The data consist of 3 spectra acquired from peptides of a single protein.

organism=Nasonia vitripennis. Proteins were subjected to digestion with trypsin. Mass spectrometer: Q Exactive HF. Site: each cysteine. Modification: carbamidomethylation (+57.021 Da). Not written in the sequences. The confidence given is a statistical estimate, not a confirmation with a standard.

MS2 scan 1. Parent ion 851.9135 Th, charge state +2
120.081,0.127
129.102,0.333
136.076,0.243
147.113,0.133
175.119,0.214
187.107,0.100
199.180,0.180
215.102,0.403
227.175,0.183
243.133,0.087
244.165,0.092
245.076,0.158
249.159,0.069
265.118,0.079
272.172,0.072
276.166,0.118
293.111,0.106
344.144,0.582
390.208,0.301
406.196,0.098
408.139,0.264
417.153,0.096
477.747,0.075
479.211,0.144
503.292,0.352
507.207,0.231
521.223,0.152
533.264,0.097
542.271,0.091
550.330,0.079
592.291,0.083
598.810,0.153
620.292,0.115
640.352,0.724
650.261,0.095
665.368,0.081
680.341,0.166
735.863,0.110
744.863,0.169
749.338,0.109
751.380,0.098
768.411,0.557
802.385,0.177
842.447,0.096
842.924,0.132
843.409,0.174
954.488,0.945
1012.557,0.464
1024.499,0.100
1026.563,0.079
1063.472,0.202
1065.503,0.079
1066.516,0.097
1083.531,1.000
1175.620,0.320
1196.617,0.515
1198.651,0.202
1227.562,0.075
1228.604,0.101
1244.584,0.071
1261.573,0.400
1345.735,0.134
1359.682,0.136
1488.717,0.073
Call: VDEYLEWQHLNTR
Confidence in the match: 0.99
Identified fragments: 136.076 immonium Y; 175.119 y1; 187.107 a2; 215.102 b2; 243.133 int(LE); 245.076 int(DE); 265.118 int(EY-CO); 276.166 y2; 293.111 int(EY); 344.144 b3; 390.208 y3; 406.196 int(EYL); 408.139 int(DEY); 477.747 y7²⁺; 479.211 a4; 503.292 y4; 507.207 b4; 521.223 int(DEYL); 533.264 y8-H2O²⁺; 542.271 y8²⁺; 598.810 y9²⁺; 620.292 b5; 640.352 y5; 680.341 y10²⁺; 735.863 y11-H2O²⁺; 744.863 y11²⁺; 749.338 b6; 751.380 y6-NH3; 768.411 y6; 802.385 y12²⁺; 954.488 y7; 1063.472 b8; 1083.531 y8; 1196.617 y9; 1359.682 y10; 1488.717 y11

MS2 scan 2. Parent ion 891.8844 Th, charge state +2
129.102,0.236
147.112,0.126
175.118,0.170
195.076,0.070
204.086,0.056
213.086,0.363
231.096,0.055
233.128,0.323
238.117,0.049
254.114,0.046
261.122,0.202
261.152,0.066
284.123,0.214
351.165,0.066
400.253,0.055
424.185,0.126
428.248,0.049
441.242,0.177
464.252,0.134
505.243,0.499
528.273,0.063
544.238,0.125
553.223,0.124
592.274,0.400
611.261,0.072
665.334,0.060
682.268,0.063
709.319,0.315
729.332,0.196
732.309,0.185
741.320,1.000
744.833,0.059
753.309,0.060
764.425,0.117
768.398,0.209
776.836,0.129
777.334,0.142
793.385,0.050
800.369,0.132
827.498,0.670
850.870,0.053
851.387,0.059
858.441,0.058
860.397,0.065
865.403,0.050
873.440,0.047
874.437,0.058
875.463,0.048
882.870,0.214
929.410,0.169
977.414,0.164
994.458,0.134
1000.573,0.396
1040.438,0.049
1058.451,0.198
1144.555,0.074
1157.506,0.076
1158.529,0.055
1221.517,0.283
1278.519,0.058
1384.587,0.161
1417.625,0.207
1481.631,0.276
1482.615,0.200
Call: ETAPYYEEAHSPM(+15.99)NK
Confidence in the match: 0.99
Identified fragments: 129.102 y1-H2O; 147.112 y1; 213.086 b2-H2O; 231.096 b2; 233.128 int(PY-CO); 261.122 int(PY); 261.152 y2; 284.123 b3-H2O; 424.185 int(PYY); 441.242 y4-CH4SO; 505.243 y4; 528.273 y5-CH4SO; 544.238 b5-H2O; 553.223 int(PYYE); 592.274 y5; 611.261 y10²⁺; 665.334 y6-CH4SO; 682.268 int(PYYEE); 709.319 y12-CH4SO²⁺; 729.332 y6; 732.309 y12-H2O²⁺; 741.320 y12²⁺; 744.833 y13-CH4SO²⁺; 753.309 int(PYYEEA); 776.836 y13²⁺; 777.334 y13²⁺ M+1; 800.369 y7; 882.870 prec-H2O²⁺; 929.410 y8; 994.458 y9-CH4SO; 1040.438 y9-H2O; 1058.451 y9; 1221.517 y10; 1278.519 b11; 1384.587 y11; 1417.625 y12-CH4SO; 1481.631 y12

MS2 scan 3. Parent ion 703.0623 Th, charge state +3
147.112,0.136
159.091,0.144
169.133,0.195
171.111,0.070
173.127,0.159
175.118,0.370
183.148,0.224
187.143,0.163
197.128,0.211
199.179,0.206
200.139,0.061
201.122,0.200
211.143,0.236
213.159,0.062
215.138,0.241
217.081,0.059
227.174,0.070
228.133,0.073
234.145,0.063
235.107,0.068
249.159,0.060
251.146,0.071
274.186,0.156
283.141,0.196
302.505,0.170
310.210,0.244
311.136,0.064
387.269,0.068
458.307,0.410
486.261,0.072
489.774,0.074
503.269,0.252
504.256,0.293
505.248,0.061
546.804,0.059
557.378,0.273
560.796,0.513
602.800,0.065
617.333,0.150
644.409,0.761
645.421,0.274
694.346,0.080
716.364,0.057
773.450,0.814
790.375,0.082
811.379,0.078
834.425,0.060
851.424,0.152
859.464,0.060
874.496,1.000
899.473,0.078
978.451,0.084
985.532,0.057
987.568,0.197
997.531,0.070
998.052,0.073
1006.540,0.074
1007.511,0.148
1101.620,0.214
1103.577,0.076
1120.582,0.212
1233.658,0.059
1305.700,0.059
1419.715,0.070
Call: LPVIQHNGFNLTESVAIVR
Confidence in the match: 0.99
Identified fragments: 169.133 int(PV-CO); 171.111 int(VA); 175.118 y1; 183.148 a2; 187.143 int(LT-CO); 197.128 int(PV); 200.139 int(NL-CO); 211.143 b2; 213.159 int(VI); 215.138 int(LT); 217.081 int(ES); 228.133 int(NL); 274.186 y2; 310.210 b3; 387.269 y3; 458.307 y4; 557.378 y5; 560.796 b10²⁺; 617.333 b11²⁺; 644.409 y6; 773.450 y7; 834.425 y15-NH3²⁺; 859.464 b8; 874.496 y8; 899.473 y16²⁺; 987.568 y9; 997.531 y18²⁺; 1006.540 b9; 1101.620 y10; 1103.577 b10-NH3; 1120.582 b10; 1233.658 b11; 1305.700 y12

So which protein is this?
glutathione transferase (100118227, A0A7M6UDL9).

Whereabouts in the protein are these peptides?
LPVIQHNGFNLTESVAIVR (54-72), VDEYLEWQHLNTR (95-107), ETAPYYEEAHSPMNK (202-216).

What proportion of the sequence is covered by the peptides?
21% (47 of 227 residues).